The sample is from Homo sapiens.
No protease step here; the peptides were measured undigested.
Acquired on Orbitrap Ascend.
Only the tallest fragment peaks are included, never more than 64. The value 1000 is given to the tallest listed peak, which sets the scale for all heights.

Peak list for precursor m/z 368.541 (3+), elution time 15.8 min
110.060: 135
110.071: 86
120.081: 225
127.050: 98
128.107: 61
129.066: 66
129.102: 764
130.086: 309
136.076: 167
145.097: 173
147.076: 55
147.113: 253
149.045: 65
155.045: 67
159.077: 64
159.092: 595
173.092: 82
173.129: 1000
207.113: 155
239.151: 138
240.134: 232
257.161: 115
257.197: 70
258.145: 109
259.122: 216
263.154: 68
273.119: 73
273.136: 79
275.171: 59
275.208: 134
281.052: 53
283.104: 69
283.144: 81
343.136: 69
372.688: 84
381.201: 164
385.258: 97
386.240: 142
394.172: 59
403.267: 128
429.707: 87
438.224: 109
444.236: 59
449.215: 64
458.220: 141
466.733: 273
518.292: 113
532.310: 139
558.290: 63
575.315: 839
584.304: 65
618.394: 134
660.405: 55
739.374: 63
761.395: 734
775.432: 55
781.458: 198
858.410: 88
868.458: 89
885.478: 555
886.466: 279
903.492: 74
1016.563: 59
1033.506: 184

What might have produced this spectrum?
SIQDKGSIQK
Probability correct: 0.99

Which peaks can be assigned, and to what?
147.113 -> y1 | 275.171 -> y2 | 532.310 -> y5 | 660.405 -> y6 | 775.432 -> y7 | 903.492 -> y8 | 129.102 -> y1-H2O | 130.086 -> y1-NH3 | 257.161 -> y2-H2O | 258.145 -> y2-NH3 | 885.478 -> y8-H2O | 886.466 -> y8-NH3 | 173.129 -> a2 | 386.240 -> KGSI internal
Probable co-eluting peptide: ATGNWGDQKK [z=3] - 173.092 -> b2 | 275.208 -> y2 | 403.267 -> y3 | 518.292 -> y4 | 575.315 -> y5 | 761.395 -> y6 | 1033.506 -> y9